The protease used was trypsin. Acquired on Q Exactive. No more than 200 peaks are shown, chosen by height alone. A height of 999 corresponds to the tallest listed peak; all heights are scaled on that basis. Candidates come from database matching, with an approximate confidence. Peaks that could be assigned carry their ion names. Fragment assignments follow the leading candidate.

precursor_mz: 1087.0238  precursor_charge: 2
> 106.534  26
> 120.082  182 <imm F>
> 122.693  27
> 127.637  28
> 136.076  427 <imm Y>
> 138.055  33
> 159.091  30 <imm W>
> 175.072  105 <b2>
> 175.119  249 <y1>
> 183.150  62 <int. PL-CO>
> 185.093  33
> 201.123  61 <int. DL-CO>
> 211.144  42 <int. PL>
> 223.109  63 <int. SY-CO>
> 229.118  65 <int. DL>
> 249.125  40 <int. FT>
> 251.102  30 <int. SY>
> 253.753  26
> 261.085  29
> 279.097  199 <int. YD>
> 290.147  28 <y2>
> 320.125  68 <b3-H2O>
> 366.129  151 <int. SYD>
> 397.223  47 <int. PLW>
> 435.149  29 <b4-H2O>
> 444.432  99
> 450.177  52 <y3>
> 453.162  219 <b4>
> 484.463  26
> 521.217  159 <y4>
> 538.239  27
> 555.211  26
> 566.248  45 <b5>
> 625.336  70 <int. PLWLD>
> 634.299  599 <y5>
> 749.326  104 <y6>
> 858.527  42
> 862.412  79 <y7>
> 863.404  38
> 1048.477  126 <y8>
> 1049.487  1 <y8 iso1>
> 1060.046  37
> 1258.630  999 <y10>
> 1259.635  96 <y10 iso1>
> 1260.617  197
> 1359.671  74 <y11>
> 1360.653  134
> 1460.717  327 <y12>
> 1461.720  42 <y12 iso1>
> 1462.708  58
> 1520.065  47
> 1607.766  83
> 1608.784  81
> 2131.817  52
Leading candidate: SSYDLFTTPLWLDIAC[+57.0215]DR - confident, 99%
Mods: carbamidomethylation on C16 | Calculated monoisotopic mass: 2172.0198 Da | Intensity explained: 81% | Cleavages seen: 14 of 17 | Source protein: V-type ATPase, D subunit (HMPREF9195_00225, A0AA87NVE6) | Neutral mass: 2172.033 Da | Order not shown by the fragments: Y3-D4, P9-L10